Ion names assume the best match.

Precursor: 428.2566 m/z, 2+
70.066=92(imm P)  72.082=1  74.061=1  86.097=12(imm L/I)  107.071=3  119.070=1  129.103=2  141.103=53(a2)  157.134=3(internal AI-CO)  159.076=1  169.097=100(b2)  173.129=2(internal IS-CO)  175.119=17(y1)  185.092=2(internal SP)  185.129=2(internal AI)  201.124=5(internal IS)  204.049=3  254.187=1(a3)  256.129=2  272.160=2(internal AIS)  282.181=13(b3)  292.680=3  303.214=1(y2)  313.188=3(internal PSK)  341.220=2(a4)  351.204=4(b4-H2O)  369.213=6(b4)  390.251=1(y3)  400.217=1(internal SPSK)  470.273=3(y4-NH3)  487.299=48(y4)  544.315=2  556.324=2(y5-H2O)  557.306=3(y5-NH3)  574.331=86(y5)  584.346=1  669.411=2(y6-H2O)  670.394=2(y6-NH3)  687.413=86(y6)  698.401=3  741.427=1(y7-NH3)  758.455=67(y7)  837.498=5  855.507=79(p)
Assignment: PAISPSKR (prob. 99%)
PTMs: none
Elemental formula: C37H66N12O11
Theoretical neutral mass: 854.4974 Da
Error: +1.5 ppm
Intensity explained: 96%
Protein's organism: Homo sapiens
Stretches of unproven order: none

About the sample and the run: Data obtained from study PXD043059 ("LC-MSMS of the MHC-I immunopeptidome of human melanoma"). Species of origin: Homo sapiens. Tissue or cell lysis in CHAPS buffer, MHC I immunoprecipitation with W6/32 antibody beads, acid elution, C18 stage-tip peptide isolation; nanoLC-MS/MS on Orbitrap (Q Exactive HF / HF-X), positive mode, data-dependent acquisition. Experimental condition: extract: MHC class I immunoprecipitated peptides. These peptides were analyzed without prior protease digestion.